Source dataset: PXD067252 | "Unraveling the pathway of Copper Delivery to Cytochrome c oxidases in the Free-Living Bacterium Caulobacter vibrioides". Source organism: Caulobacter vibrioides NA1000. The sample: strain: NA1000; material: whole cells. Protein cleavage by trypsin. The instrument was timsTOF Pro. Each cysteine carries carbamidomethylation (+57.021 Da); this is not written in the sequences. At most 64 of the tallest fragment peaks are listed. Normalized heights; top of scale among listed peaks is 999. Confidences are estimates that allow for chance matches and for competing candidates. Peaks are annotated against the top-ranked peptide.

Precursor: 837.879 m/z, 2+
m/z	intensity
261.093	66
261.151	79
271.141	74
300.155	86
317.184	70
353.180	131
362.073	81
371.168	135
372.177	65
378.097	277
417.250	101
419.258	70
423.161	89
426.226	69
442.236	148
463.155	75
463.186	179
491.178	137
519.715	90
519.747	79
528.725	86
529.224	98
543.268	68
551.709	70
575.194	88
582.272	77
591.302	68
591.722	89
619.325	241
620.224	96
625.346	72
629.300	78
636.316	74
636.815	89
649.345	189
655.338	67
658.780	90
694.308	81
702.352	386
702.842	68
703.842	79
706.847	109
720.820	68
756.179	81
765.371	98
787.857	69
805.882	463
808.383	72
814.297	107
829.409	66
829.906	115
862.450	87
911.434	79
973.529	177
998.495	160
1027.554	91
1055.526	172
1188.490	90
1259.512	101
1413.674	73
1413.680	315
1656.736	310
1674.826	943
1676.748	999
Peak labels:
805.88	precursor-CH4SO++
378.10	b3
619.33	y6
649.35	y12++
463.19	a4
1055.53	y10
998.50	y9
491.18	b4
706.85	y13++
814.30	b7
417.25	y4
529.22	b9++ isotope
620.22	b5
519.72	b9-H2O++
300.16	int IEG
528.73	b9++
261.15	y2
519.75	y10-NH3++
271.14	int GVN
ID: M(ox)DDIEGHLEMAGVNK
Match probability: 0.99
Mods: oxidation on M1
Molecular formula: C68H111N19O26S2
Monoisotopic mass: 1673.7389 Da
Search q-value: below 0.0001
Protein match: DNA-directed RNA polymerase subunit beta (rpoB, B8GZW7)
Protein positions: 1206-1220